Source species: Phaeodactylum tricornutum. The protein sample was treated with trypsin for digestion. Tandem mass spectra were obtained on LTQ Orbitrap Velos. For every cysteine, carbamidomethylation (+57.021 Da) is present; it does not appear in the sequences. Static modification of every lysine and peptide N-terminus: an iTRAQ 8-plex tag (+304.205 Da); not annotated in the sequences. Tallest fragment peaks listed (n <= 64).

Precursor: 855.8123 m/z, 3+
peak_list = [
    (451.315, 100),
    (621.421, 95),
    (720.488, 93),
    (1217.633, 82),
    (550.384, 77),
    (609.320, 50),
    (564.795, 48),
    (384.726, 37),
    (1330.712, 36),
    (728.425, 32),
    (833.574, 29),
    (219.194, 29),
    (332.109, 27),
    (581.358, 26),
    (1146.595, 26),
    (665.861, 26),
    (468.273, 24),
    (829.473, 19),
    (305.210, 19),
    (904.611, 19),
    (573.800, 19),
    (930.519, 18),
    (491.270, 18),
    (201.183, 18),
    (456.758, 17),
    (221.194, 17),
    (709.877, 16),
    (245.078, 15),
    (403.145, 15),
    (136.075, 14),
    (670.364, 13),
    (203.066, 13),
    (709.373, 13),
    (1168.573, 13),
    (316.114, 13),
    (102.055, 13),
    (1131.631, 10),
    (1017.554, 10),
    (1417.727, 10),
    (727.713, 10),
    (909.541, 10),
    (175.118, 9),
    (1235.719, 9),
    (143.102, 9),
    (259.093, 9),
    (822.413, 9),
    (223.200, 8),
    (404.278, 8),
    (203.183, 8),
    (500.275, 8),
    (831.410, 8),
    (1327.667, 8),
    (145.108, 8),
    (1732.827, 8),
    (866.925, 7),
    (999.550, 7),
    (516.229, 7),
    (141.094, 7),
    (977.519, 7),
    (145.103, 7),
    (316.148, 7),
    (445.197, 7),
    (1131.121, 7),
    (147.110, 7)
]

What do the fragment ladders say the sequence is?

Neutral precursor mass: 2564.415 Da, from m/z 855.8123 at charge 3+.

y ladder from the C-terminus, baseline water + proton = 19.018:
y1 451.315: +432.297 = K(+304.21)
y2 550.384: +99.069 = V
y3 621.421: +71.037 = A
y4 720.488: +99.067 = V
y5 833.574: +113.086 = L/I
y6 904.611: +71.037 = A
y? 1235.719: +331.108 = an open gap
The whole peptide (MH+) lies 1329.70 above the last y ion, matching an open gap

Stepping through the b ions from the N-terminus, beginning from a proton (1.007):
b1 468.273: +467.266 = Y with the terminal +304.21
b2 581.358: +113.085 = L/I
b3 728.425: +147.067 = F
b4 829.473: +101.048 = T
b5 930.519: +101.046 = T
b6 1017.554: +87.035 = S
b7 1146.595: +129.041 = E
b8 1217.633: +71.038 = A
b9 1330.712: +113.079 = L/I

These steps get as far as YLFTTSEAL<331.108>ALVAVK, leaving the gaps open. Any L could be I.

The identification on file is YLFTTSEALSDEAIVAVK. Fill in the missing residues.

Gap 331.108 -> SDE (331.102)
Its calculated mass is 2564.420 Da, and the precursor gives 2564.415.

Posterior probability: 0.99
Peaks accounted for: 102.055 immonium E | 136.075 immonium Y | 203.066 int(SD) | 245.078 int(DE) | 305.210 whole tag | 316.114 int(DEA) | 316.148 int(LSD) | 332.109 int(SDE) | 403.145 int(SDEA) | 451.315 y1 | 468.273 b1 | 550.384 y2 | 581.358 b2 | 621.421 y3 | 720.488 y4 | 728.425 b3 | 829.473 b4 | 833.574 y5 | 904.611 y6 | 930.519 b5 | 999.550 b6-H2O | 1017.554 b6 | 1146.595 b7 | 1217.633 b8 | 1235.719 y9 | 1330.712 b9